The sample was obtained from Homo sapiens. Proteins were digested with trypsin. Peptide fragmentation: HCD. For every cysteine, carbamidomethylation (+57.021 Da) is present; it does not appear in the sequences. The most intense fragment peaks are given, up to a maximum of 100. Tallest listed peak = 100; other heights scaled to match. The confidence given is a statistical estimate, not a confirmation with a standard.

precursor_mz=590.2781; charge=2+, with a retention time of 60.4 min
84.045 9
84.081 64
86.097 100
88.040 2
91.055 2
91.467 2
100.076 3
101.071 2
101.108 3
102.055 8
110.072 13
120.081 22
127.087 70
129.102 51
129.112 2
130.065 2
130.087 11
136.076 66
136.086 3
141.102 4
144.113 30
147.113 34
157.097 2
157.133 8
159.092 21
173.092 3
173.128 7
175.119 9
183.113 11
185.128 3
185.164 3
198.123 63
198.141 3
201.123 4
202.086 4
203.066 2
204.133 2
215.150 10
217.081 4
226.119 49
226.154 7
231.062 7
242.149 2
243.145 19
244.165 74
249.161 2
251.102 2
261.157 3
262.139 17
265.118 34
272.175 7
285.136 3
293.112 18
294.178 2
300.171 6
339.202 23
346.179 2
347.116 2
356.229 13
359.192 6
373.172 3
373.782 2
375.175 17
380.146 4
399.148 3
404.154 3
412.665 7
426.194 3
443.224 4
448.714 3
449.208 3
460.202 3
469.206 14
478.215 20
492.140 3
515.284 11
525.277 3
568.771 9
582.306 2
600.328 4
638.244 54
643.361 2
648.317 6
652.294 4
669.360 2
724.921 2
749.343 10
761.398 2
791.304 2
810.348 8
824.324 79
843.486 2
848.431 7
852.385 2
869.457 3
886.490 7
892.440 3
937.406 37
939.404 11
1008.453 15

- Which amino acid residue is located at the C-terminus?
  That is lysine (K).

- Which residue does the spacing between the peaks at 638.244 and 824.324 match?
  Peak-to-peak difference 186.080; matches tryptophan (W), residue mass 186.079.

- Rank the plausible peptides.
  [+43.0058]-KALWCSEDK
Confidence in the match: highly likely
Competing matches: K[+43.0058]ALWCSEDK [less likely]
Too few site-determining ions to place the modification firmly.

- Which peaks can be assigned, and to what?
  y1+ at 147.113, y2+ at 262.139, y4+ at 478.215, y5+ at 638.244, y6+ at 824.324, y6++ at 412.665, y7+ at 937.406, y7++ at 469.206, y8+ at 1008.453, b2+ at 243.145, b3+ at 356.229, y1-H2O+ at 129.102, y1-NH3+ at 130.087, y3-H2O+ at 373.172, y4-H2O+ at 460.202, y6-NH3++ at 404.154, b2-NH3+ at 226.119, b3-NH3+ at 339.202, b4-NH3+ at 525.277, a1+ at 144.113, a2+ at 215.150, int. AL-CO at 157.133, int. AL at 185.128, int. SE at 217.081, int. LW-CO at 272.175, int. LW at 300.171, int. WC at 347.116, int. CSED at 492.140, E-H2O immonium at 84.045, K-NH3 immonium at 84.081, L/I immonium at 86.097, D immonium at 88.040, K immonium at 101.108, E immonium at 102.055, W immonium at 159.092

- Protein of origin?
  Serine-threonine kinase receptor-associated protein (STRAP, Q9Y3F4), residues 148 to 156.

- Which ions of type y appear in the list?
  y1, y2, y4, y5, y6, y7 and y8.

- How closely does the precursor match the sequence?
  With a calculated m/z of 590.2768, the error comes to +2.2 ppm.